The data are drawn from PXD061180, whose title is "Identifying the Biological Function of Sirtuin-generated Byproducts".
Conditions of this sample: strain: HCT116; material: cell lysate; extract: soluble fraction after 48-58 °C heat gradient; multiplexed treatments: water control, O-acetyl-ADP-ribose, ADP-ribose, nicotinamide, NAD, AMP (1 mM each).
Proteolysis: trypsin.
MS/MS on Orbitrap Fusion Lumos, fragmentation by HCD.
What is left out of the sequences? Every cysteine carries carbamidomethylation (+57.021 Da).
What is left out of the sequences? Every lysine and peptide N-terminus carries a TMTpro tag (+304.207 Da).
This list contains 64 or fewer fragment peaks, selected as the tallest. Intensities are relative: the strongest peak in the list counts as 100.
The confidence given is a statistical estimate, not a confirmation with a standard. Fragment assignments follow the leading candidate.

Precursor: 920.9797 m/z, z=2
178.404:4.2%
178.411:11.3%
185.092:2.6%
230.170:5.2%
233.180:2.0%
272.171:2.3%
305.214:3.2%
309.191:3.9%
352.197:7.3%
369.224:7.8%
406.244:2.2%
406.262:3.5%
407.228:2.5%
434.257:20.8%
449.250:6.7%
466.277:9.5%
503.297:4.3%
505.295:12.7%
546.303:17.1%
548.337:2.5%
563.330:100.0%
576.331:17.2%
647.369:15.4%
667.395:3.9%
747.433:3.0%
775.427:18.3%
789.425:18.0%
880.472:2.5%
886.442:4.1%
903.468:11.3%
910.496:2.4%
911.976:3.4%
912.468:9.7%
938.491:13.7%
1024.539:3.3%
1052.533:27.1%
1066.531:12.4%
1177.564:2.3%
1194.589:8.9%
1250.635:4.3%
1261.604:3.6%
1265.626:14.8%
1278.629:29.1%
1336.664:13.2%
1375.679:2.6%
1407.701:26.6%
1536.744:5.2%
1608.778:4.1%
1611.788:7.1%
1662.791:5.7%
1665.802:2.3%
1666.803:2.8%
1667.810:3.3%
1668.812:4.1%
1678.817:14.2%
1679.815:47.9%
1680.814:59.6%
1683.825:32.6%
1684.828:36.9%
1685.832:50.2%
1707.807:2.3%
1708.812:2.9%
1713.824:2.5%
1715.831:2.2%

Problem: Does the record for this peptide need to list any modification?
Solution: No, nothing to report.

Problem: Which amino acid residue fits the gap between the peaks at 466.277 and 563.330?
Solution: Measured gap 97.053 versus residue mass 97.053: a match to proline (P).

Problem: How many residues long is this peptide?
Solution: The peptide is 14 residues long.

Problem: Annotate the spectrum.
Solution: {"272.17": "y2", "305.21": "whole tag", "352.20": "y3-17", "369.22": "y3", "406.26": "a1", "434.26": "b1", "449.25": "y4-17", "466.28": "y4", "505.30": "b2", "546.30": "y5-17", "548.34": "a3", "563.33": "y5", "576.33": "b3", "647.37": "b4", "747.43": "a5", "775.43": "b5", "789.43": "y7", "886.44": "y8-17", "903.47": "y8", "910.50": "a6", "911.98": "prec-18^2", "912.47": "prec-17^2", "938.49": "b6", "1024.54": "a7", "1052.53": "b7", "1066.53": "y9", "1177.56": "y10-17", "1194.59": "y10", "1250.64": "a9", "1261.60": "b9-17", "1265.63": "y11", "1278.63": "b9", "1336.66": "y12", "1375.68": "b10", "1407.70": "y13"}

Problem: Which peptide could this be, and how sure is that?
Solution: EAAAQYNPEPPPPR
How sure: 99%
Close rivals: none close

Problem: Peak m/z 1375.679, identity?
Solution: At m/z 1375.679 the ion is b10, which denotes the first 10 residues (EAAAQYNPEP), charge 1+.